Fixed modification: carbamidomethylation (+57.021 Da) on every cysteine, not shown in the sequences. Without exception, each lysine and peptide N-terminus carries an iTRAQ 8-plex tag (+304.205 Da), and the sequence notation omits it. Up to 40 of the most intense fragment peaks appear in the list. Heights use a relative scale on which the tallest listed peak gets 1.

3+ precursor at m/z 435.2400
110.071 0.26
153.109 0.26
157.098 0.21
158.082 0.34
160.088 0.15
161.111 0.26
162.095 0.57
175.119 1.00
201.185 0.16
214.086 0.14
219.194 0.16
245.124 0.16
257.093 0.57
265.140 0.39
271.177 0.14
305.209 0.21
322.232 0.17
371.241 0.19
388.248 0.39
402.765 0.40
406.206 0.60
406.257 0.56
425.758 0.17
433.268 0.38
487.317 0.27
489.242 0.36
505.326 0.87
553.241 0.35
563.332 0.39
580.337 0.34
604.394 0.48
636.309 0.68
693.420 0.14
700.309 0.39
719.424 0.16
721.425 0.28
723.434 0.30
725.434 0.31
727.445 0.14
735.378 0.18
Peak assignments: {"175.119": "y1", "245.124": "y2-NH3", "406.206": "y4", "406.257": "b1", "487.317": "b2-H2O", "489.242": "y5-CH4SO", "505.326": "b2", "553.241": "y5", "604.394": "b3", "636.309": "y6-CH4SO", "700.309": "y6", "735.378": "y7-CH4SO"}
Call: TVVFM[Oxidation]GSSR
Match confidence: 0.99
Chemical formula: C49[13C]7H94N15[15N]O17S
Monoisotopic mass: 1302.6909 Da
Error: +5.6 ppm
Explained intensity: 44%
Backbone bonds with an ion: 6 of 8
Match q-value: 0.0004

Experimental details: Taxon: Phaeodactylum tricornutum. The sample: material: cells. Peptides were produced with trypsin as the protease. Source instrument: LTQ Orbitrap Velos.